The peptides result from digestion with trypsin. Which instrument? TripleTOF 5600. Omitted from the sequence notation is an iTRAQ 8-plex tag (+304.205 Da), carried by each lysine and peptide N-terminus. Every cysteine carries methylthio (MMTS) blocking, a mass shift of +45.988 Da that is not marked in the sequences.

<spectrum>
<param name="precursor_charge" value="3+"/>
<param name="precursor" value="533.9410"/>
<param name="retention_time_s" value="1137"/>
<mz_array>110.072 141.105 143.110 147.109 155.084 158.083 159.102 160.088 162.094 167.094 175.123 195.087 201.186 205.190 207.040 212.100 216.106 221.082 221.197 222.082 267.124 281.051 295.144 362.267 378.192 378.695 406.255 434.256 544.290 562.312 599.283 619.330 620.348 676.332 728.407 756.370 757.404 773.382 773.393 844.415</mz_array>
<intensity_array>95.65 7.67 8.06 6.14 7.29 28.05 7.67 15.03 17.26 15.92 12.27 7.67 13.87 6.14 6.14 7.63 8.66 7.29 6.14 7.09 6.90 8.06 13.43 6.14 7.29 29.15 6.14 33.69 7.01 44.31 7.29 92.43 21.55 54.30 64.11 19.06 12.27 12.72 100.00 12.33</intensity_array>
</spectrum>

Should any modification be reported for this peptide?
No.

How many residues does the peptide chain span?
The peptide is 13 residues long.

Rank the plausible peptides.
1. EQGHAPGGTSQAR (high)

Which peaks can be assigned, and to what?
773.393 = y8 | 110.072 = immonium H | 619.330 = b3 | 676.332 = y7 | 562.312 = b2 | 434.256 = b1 | 378.695 = b4 2+ | 756.370 = y8-NH3 | 167.094 = GH-CO internal | 844.415 = y9 | 195.087 = GH internal | 212.100 = PGG internal | 378.192 = y8-H2O 2+ | 544.290 = y5-H2O | 406.255 = a1

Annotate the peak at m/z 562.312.
Assignment for m/z 562.312: b2, i.e. the first 2 residues (EQ), charge 1+.

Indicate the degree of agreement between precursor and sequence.
Theoretical m/z = 533.9429, thus error = -3.5 ppm.